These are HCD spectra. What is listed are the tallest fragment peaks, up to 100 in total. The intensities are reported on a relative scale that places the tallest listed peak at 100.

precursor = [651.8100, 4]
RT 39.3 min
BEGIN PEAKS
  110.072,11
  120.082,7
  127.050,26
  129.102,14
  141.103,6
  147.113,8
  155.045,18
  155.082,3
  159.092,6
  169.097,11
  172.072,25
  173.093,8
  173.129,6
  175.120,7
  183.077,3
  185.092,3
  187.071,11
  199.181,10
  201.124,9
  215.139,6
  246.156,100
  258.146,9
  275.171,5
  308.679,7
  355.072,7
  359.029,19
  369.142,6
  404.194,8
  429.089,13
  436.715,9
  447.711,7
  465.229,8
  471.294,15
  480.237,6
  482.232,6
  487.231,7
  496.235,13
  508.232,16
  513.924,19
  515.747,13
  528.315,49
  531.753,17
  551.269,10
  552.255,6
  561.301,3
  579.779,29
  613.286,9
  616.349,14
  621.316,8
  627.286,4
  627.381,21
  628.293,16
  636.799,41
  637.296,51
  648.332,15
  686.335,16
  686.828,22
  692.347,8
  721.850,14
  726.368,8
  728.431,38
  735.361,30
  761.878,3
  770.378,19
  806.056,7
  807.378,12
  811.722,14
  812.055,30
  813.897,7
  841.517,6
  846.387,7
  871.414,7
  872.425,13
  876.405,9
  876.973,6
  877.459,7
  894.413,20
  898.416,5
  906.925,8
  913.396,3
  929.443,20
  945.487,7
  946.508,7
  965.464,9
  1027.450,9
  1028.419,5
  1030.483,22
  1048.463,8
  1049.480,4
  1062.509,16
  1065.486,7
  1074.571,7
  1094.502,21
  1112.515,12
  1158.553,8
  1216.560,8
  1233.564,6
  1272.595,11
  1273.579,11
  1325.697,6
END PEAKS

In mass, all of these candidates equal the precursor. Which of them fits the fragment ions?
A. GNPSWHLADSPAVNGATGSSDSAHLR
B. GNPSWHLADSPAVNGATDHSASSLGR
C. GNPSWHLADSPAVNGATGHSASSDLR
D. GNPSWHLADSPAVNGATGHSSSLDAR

Pick D, GNPSWHLADSPAVNGATGHSSSLDAR. Matched ions (b and y): 23 for A, 21 for B, 25 for C and 27 for D.

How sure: firm, 99%
Ions assigned: 175.12: y1 | 246.16: y2 | 561.30: y5 | 648.33: y6 | 735.36: y7 | 872.43: y8 | 436.72: y8^2 | 929.44: y9 | 465.23: y9^2 | 1030.48: y10 | 515.75: y10^2 | 551.27: y11^2 | 1158.55: y12 | 579.78: y12^2 | 1272.60: y13 | 636.80: y13^2 | 686.34: y14^2 | 721.85: y15^2 | 770.38: y16^2 | 513.92: y16^3 | 813.90: y17^2 | 871.41: y18^2 | 906.93: y19^2 | 811.72: y24^3 | 172.07: b2 | 1065.49: b10 | 1233.56: b12 | 628.29: y13-NH3^2 | 761.88: y16-NH3^2 | 898.42: y19-NH3^2 | 155.05: b2-NH3 | 846.39: b8-NH3 | 1048.46: b10-NH3 | 141.10: PA-CO internal | 155.08: AT-H2O internal | 169.10: PA internal | 173.09: AT internal | 173.13: SL-CO internal | 185.09: PS internal | 187.07: AD internal | 201.12: SL internal | 508.23: PSWH internal | 621.32: PSWHL internal | 692.35: PSWHLA internal | 110.07: H immonium | 159.09: W immonium | 637.30: y13^2 13C | 812.06: y24^3 13C